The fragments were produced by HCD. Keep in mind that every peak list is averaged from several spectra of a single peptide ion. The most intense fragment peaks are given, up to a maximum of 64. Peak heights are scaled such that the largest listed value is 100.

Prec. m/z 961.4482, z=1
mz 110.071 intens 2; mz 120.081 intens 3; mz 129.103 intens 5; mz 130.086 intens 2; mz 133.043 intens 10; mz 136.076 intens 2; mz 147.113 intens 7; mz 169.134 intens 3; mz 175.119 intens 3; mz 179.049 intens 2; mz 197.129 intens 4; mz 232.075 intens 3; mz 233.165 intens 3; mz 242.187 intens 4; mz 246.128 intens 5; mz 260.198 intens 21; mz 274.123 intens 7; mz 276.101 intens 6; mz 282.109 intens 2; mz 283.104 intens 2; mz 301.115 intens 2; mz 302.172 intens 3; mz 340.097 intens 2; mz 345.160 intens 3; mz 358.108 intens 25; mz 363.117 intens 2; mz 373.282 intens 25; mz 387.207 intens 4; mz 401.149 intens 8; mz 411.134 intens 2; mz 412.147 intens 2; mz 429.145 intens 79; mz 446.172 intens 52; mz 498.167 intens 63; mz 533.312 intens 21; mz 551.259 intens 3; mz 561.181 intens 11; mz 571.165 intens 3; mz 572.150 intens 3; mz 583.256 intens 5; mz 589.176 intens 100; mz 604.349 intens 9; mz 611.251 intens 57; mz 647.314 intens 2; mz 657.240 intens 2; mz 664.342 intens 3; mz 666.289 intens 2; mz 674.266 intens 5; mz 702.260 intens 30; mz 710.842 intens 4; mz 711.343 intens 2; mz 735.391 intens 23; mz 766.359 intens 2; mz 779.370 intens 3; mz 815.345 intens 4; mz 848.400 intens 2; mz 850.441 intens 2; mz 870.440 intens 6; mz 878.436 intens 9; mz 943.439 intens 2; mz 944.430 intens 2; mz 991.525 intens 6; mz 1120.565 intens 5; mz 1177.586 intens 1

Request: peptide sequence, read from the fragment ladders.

In neutral form, the 1+ precursor at m/z 961.4482 has a mass of 960.441 Da.

The y series goes from the C-terminus, and its starting value is water plus a proton (19.018):
y1 147.113: +128.095 = K
y2 260.198: +113.085 = L/I
y3 373.282: +113.084 = L/I
y ion 533.312: +160.030 = a gap that may be C + G (this step gives no order)
y ion 604.349: +71.037 = A
y ion 735.391: +131.042 = M
What is left from the last y ion to MH+: 226.06 = a gap, left open

b ladder, read from the N-terminal end, beginning with a proton (1.007):
b ion 358.108: +357.101 = a gap, left open
b ion 429.145: +71.037 = A
b ion 589.176: +160.031 = a gap that may be C + G (this step gives no order)
b ion 702.260: +113.084 = L/I
b ion 815.345: +113.085 = L/I
From the end of the b ladder to the whole peptide (MH+, less water): 128.09 = K

Sequence with mass gaps: (226.06 Da)MA(160.031 Da)LLK. L is written for L/I.

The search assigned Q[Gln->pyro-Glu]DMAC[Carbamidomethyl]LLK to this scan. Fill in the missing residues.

The gap of 226.06 is Q[Gln->pyro-Glu]D, calculated 226.059.
The gap of 160.031 is C[Carbamidomethyl], calculated 160.031.
Total: 960.441 Da calculated, 960.441 Da from the precursor.

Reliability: 99%
Assignments:
- 129.103: y(1)-H2O
- 133.043: imm C(cam)
- 147.113: y(1)
- 232.075: int(AC[Carbamidomethyl])
- 242.187: y(2)-H2O
- 246.128: int(C[Carbamidomethyl]L-CO)
- 260.198: y(2)
- 274.123: int(C[Carbamidomethyl]L)
- 345.160: int(AC[Carbamidomethyl]L)
- 358.108: b(3)
- 363.117: int(MAC[Carbamidomethyl])
- 373.282: y(3)
- 387.207: int(C[Carbamidomethyl]LL)
- 401.149: a(4)
- 411.134: b(4)-H2O
- 429.145: b(4)
- 533.312: y(4)
- 561.181: a(5)
- 571.165: b(5)-H2O
- 572.150: b(5)-NH3
- 589.176: b(5)
- 604.349: y(5)
- 674.266: a(6)
- 702.260: b(6)
- 735.391: y(6)
- 815.345: b(7)
- 943.439: parent-H2O
- 944.430: parent-NH3